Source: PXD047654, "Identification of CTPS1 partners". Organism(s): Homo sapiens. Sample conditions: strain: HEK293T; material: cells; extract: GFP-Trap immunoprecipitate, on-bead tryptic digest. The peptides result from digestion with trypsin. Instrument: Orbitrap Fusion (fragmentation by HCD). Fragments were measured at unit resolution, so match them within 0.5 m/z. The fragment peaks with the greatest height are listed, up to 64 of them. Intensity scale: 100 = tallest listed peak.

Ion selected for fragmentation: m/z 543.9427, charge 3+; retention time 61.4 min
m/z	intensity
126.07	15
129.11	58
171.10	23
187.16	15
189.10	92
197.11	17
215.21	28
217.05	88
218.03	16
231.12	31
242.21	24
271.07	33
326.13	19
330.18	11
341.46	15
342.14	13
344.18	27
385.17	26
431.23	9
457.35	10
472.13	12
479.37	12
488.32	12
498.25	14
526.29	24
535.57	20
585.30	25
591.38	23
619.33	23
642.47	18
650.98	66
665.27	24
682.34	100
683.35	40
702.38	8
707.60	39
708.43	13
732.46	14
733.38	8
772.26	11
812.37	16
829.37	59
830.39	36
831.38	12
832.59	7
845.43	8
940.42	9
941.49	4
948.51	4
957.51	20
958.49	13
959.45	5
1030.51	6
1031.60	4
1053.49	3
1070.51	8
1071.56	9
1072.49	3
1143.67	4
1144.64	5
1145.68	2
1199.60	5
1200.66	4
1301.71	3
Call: SEITELKFPSINHD (prob. 99%)
Modifications: none
Elemental formula: C72H112N18O25
Calculated mass: 1628.8046 Da
Share of listed intensity explained: 61%
Backbone bonds with an ion: 12 of 13
Measured neutral mass: 1628.806 Da
Peptide ends: one end was not made by the enzyme
Residues whose order the peaks leave open: H13-D14
Peaks accounted for:
189.10 → a(2)
217.05 → b(2)
271.07 → y(2)
330.18 → b(3)
385.17 → y(3)
431.23 → b(4)
472.13 → y(12)+++
479.37 → y(8)++
498.25 → y(4)
585.30 → y(5)
591.38 → y(10)-H2O++
650.98 → y(11)++
665.27 → y(6)-NH3
682.34 → y(6)
683.35 → y(6) M+1
707.60 → y(12)++
772.26 → y(13)++
812.37 → y(7)-NH3
829.37 → y(7)
830.39 → y(7) M+1
940.42 → y(8)-NH3
941.49 → y(8)-NH3 M+1
948.51 → b(8)
957.51 → y(8)
958.49 → y(8) M+1
1053.49 → y(9)-NH3
1070.51 → y(9)
1199.60 → y(10)
1200.66 → y(10) M+1